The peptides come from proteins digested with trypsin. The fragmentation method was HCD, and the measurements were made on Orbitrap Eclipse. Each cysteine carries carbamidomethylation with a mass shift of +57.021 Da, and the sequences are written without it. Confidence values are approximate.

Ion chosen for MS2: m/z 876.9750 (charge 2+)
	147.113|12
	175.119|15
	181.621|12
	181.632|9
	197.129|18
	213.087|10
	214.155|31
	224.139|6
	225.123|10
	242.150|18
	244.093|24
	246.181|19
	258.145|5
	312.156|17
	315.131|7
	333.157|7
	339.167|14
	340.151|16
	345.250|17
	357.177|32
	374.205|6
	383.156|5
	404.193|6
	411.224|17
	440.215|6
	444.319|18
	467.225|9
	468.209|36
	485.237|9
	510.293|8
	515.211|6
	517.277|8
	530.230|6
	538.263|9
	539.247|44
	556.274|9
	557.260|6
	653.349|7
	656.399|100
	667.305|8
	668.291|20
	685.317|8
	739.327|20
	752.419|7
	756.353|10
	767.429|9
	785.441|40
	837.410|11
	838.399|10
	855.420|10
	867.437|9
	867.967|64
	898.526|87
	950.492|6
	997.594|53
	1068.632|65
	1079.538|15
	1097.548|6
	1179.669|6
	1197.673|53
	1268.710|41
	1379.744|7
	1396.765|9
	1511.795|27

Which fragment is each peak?
y1 +K = 147.113, y2 +V = 246.181, y3 +V = 345.250, y4 +V = 444.319, y6 +PD = 656.399, y7 +E = 785.441, y8 +L = 898.526, y9 +V = 997.594, y10 +A = 1068.632, y11 +E = 1197.673, y12 +A = 1268.710, y13 +Q = 1396.765, y14 +D = 1511.795, b2 +QL = 242.150, b3 +D = 357.177, b4 +Q = 485.237, b5 +A = 556.274, b6 +E = 685.317, b7 +A = 756.353, b8 +V = 855.420, b10 +LE = 1097.548, y7-H2O = 767.429, y11-H2O = 1179.669, y13-NH3 = 1379.744, b2-H2O = 224.139, b2-NH3 = 225.123, b3-H2O = 339.167, b3-NH3 = 340.151, b4-H2O = 467.225, b4-NH3 = 468.209, b5-H2O = 538.263, b5-NH3 = 539.247, b6-H2O = 667.305, b6-NH3 = 668.291, b7-NH3 = 739.327, b8-H2O = 837.410, b8-NH3 = 838.399, b9-H2O = 950.492, b10-H2O = 1079.538, a2 = 214.155, p-H2O^2+ = 867.967, PD internal = 213.087, DQ internal = 244.093, PDV internal = 312.156, DQA internal = 315.131, PDVV internal = 411.224, PDVVV internal = 510.293

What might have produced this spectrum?
#1 QLDQAEAVLEPDVVVK, probability 99%